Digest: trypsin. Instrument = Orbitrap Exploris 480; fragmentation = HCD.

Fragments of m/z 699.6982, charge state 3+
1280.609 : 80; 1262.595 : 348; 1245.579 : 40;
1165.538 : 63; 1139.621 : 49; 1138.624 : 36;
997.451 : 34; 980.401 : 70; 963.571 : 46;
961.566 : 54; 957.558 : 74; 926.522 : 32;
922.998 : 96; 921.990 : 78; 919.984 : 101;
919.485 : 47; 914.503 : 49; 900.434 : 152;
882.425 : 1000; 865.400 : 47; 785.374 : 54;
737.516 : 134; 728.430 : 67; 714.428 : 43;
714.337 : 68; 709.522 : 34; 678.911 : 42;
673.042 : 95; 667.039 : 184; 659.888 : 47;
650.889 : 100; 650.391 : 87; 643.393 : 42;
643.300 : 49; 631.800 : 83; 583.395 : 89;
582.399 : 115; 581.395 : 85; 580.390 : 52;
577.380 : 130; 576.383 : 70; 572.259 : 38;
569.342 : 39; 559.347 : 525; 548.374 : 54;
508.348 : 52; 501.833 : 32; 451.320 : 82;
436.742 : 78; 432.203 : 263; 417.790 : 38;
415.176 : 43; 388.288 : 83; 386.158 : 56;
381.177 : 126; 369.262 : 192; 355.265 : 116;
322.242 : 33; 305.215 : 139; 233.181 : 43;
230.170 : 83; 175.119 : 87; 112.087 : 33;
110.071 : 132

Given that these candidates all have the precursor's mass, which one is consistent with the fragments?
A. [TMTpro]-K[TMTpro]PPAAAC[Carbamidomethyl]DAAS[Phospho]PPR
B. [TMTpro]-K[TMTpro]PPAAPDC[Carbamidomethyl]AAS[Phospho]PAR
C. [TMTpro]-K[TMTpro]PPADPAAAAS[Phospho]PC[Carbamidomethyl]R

Which one? C, [TMTpro]-K[TMTpro]PPADPAAAAS[Phospho]PC[Carbamidomethyl]R. b and y ions matched: 5 for A, 6 for B and 11 for C.

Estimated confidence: 99%
Assigned peaks:
882.425: y9-H3PO4
559.347: b5++
1262.595: y13-H3PO4
432.203: y3
369.262: b1++
667.039: precursor-H3PO4+++
305.215: cleaved tag
737.516: b1
381.177: internal PPAD
175.119: y1
631.800: y13-H3PO4++
980.401: y9
714.337: y7-H3PO4
1165.538: y12-H3PO4
785.374: y8-H3PO4
643.300: y6-H3PO4
714.428: b9++
415.176: y3-NH3
643.393: b7++
678.911: b8++
417.790: b2++
572.259: y5-H3PO4
997.451: y10-H3PO4
709.522: a1
112.087: imm R-NH3
501.833: b4++